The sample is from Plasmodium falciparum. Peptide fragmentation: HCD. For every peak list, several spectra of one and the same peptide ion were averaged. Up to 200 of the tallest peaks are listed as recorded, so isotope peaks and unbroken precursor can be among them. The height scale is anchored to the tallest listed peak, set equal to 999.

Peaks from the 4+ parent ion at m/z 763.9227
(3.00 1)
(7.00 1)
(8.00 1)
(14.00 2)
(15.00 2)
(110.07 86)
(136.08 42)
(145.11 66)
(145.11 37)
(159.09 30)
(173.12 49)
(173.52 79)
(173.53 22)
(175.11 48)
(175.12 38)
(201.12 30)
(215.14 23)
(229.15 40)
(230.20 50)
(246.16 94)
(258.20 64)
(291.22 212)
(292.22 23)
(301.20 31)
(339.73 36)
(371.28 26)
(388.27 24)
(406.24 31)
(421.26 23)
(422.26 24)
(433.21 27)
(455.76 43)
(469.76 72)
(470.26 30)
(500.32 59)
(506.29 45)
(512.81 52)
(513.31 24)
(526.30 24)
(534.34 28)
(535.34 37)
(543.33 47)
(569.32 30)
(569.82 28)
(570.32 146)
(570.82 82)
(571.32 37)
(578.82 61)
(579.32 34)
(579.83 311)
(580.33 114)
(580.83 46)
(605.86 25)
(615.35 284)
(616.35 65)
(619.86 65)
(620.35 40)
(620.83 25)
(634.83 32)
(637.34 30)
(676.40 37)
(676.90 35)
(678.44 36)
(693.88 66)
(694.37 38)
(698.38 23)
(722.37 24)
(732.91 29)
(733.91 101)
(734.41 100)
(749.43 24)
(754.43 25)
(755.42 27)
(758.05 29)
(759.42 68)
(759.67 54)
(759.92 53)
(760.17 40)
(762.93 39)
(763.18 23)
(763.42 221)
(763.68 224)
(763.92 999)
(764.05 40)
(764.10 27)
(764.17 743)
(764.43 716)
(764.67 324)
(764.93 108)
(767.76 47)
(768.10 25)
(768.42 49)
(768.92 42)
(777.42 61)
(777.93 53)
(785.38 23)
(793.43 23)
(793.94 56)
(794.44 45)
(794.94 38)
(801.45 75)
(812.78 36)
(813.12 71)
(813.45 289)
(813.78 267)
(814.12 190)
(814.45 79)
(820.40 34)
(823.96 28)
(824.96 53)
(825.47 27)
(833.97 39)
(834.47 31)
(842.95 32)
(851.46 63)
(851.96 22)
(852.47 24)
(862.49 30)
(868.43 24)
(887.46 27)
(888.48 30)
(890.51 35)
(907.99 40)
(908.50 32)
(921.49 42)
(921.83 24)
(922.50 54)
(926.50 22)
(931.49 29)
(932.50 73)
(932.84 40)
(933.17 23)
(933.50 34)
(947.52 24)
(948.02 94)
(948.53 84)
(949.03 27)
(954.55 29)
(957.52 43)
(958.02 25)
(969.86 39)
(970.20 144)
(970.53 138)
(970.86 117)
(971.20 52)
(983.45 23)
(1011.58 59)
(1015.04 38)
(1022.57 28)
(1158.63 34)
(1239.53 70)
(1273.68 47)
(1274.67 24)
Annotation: 110.07 immonium H, 145.11 tag ion, 201.12 int(SL), 230.20 a1, 258.20 b1, 291.22 y1, 292.22 y1 iso1, 339.73 y3(2+), 371.28 b2, 406.24 y2, 433.21 int(LDFG), 500.32 b3, 506.29 y6(2+), 512.81 b6(2+), 513.31 b6(2+) iso1, 570.32 b7(2+), 570.82 b7(2+) iso1, 571.32 b7(2+) iso2, 579.83 y7(2+), 580.33 y7(2+) iso1, 580.83 y7(2+) iso2, 615.35 b4, 616.35 b4 iso1, 619.86 b8(2+), 620.35 b8(2+) iso1, 637.34 y8(2+), 676.40 b9(2+), 676.90 b9(2+) iso1, 678.44 y3, 693.88 y9(2+), 694.37 y9(2+) iso1, 733.91 b10(2+), 734.41 b10(2+) iso1, 759.42 precursor-18(4+), 759.67 precursor-17(4+), 759.92 precursor-17(4+) iso1, 760.17 precursor-17(4+) iso2, 763.92 precursor(4+), 764.17 precursor(4+) iso1, 764.43 precursor(4+) iso2, 764.67 precursor(4+) iso3, 767.76 y16(3+), 768.10 y16(3+) iso1, 768.42 b11-18(2+), 768.92 b11-18(2+) iso1, 777.42 b11(2+), 777.93 b11(2+) iso1, 793.94 y11(2+), 794.44 y11(2+) iso1, 794.94 y11(2+) iso2, 813.45 y17(3+), 813.78 y17(3+) iso1, 814.12 y17(3+) iso2, 814.45 y17(3+) iso3, 824.96 b12-18(2+), 825.47 b12-18(2+) iso1, 833.97 b12(2+), 834.47 b12(2+) iso1, 842.95 y12-17(2+), 851.46 y12(2+), 851.96 y12(2+) iso1, 852.47 y12(2+) iso2, 890.51 b13(2+), 907.99 y13(2+), 908.50 y13(2+) iso1, 921.49 b20(3+), 921.83 b20(3+) iso1, 932.50 y20(3+), 932.84 y20(3+) iso1, 933.17 y20(3+) iso2, 933.50 y20(3+) iso3, 948.02 b14(2+), 948.53 b14(2+) iso1, 949.03 b14(2+) iso2, 954.55 y5, 957.52 y14(2+), 958.02 y14(2+) iso1, 1011.58 y6, 1015.04 y15(2+), 1158.63 y7, 1273.68 y8, 1274.67 y8 iso1
Peptide: (itraq4)-LLEDHK(itraq4)DVLDSLLDFGFEK(itraq4)DK(itraq4) (99%)
Intensity explained: 71%